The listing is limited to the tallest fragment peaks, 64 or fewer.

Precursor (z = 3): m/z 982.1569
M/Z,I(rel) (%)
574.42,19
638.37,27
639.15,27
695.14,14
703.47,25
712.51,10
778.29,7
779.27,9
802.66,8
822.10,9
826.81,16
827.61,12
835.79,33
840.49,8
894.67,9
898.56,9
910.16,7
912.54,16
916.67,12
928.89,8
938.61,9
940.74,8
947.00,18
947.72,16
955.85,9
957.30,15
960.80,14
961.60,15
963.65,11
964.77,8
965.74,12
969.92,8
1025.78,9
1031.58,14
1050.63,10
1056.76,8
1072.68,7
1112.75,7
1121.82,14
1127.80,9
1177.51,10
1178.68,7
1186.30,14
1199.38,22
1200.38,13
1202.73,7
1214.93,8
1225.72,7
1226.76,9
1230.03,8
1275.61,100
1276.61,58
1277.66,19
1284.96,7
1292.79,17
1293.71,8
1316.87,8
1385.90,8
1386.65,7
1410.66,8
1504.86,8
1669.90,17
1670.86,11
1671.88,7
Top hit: GQKPELQMLTVSEDLPFDNVEGGVWR
Probability correct: 99%
Elemental formula: C130H202N34O42S
Theoretical neutral mass: 2943.4437 Da
Error: +1.8 ppm
Explained intensity: 52%
Cleavages seen: 13 of 25
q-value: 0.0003
Fragment annotation: y_11 1275.61, y_11 13C 1276.61, b_15^2+ 835.79, y_11^2+ 638.37, y_6 703.47, y_5 574.42, b_24^2+ 1292.79, b_15 1669.90, b_8 912.54, y_12^2+ 695.14, b_21^2+ 1186.30, y_9 1031.58, b_20^2+ 1121.82, y_17^2+ 960.80, y_8 916.67, b_15 13C 1670.86, b_13-H2O^2+ 712.51, y_8-H2O 898.56, b_14^2+ 779.27, b_25^2+ 1385.90, b_22^2+ 1214.93, b_20-H2O^2+ 1112.75, b_11 1225.72, y_16^2+ 910.16

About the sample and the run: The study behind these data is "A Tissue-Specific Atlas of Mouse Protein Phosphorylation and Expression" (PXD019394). organism=Mus musculus. Digestion of the proteins employed trypsin. The mass spectrometer used was LTQ Orbitrap, with CID as the fragmentation method. Fragment m/z values are accurate only to about 0.5.